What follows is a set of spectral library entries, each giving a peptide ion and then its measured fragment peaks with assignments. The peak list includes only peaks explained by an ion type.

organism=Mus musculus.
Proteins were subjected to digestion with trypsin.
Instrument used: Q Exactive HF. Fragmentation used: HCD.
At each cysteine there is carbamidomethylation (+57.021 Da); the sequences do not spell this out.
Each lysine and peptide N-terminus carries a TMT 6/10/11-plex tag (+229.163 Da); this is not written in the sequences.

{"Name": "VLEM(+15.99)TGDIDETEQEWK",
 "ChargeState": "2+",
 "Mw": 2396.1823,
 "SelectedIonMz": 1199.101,
 "ms2": [[230.170, 33, "whole tag"], [301.244, 14, "a(1)"], [329.239, 23, "b(1)"], [376.276, 28, "y(1)"], [414.327, 2, "a(2)"], [442.323, 16, "b(2)"], [543.370, 6, "a(3)"], [562.355, 25, "y(2)"], [571.366, 23, "b(3)"], [654.402, 7, "b(4)-CH4SO"], [691.398, 9, "y(3)"], [718.401, 4, "b(4)"], [755.450, 5, "b(5)-CH4SO"], [819.455, 12, "b(5)"], [927.498, 15, "b(7)-CH4SO"], [948.498, 5, "y(5)"], [991.496, 8, "b(7)"], [1040.583, 3, "b(8)-CH4SO"], [1049.546, 7, "y(6)"], [1104.578, 2, "b(8)"], [1155.611, 9, "b(9)-CH4SO"], [1160.576, 2, "y(7)-H2O"], [1167.100, 100, "precursor-CH4SO++"], [1178.589, 14, "y(7)"], [1190.097, 5, "precursor-H2O++"], [1219.607, 4, "b(9)"], [1284.657, 3, "b(10)-CH4SO"], [1293.616, 8, "y(8)"], [1348.644, 2, "b(10)"], [1406.700, 12, "y(9)"], [1514.739, 2, "b(12)-CH4SO"], [1521.720, 2, "y(10)"], [1578.750, 10, "b(12)"], [1679.800, 4, "y(12)"], [1762.839, 6, "y(13)-CH4SO"], [1771.851, 4, "b(14)-CH4SO"], [1891.873, 3, "y(14)-CH4SO"], [2004.961, 4, "y(15)-CH4SO"]]}
Conf.: very high

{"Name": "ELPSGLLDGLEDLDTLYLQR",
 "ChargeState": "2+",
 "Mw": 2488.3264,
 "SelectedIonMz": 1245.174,
 "ms2": [[136.076, 15, "Imm-Y"], [175.119, 15, "y(1)"], [230.170, 27, "whole tag"], [331.218, 20, "a(1)"], [359.213, 100, "b(1)"], [416.261, 6, "y(3)"], [444.302, 26, "a(2)"], [472.298, 91, "b(2)"], [569.348, 6, "b(3)"], [579.326, 10, "y(4)"], [656.383, 10, "b(4)"], [713.403, 15, "b(5)"], [793.458, 59, "y(6)"], [798.494, 10, "a(6)"], [826.487, 21, "b(6)"], [908.483, 8, "y(7)"], [939.572, 15, "b(7)"], [1021.570, 36, "y(8)"], [1054.600, 57, "b(8)"], [1136.598, 11, "y(9)"], [1236.167, 6, "precursor-H2O++"], [1236.669, 12, "precursor-NH3++"], [1265.641, 8, "y(10)"], [1435.744, 56, "y(12)"], [1450.751, 21, "b(12)-H2O"], [1468.773, 13, "b(12)"], [1550.774, 11, "y(13)"], [1551.772, 12, "y(13) iso1"], [1663.857, 10, "y(14)"], [1696.886, 11, "b(14)"], [2018.046, 23, "y(18)"], [2019.053, 33, "y(18) iso1"]]}
Conf.: very high